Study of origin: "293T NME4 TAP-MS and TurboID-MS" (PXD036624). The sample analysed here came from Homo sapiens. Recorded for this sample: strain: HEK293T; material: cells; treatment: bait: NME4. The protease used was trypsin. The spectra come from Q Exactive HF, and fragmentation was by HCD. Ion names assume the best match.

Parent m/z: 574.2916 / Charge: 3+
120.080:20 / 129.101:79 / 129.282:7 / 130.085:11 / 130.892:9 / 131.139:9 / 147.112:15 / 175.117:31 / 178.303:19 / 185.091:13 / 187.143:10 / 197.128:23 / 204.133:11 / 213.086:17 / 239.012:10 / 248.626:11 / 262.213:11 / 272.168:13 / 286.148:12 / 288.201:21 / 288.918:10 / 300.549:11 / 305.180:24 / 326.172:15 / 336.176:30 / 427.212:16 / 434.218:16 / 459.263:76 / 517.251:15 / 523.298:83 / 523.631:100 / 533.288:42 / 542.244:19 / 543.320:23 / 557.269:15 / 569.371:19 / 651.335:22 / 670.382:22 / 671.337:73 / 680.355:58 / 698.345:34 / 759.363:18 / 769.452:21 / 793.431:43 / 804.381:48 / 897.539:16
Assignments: immonium F = 120.080; y_1-H2O = 129.101; y_1-NH3 = 130.085; y_1 = 147.112; b_2 = 197.128; y_2 = 204.133; y_3 = 305.180; b_3 = 326.172; b_4 = 427.212; y_4 = 434.218; y_5 = 533.288; b_5 = 542.244; y_6 = 680.355; y_12++ = 698.345; b_13++ = 759.363; y_7 = 793.431
Sequence: (+26.02)-LGETDEEKLFVETGK
Conf.: 0.85
Calculated mass: 1719.8567 Da
Mass error: -2.2 ppm
Share of listed intensity explained: 36%
Backbone bonds with an ion: 11 of 14
Order not fixed by the main ion series: L1-G2, E6-K8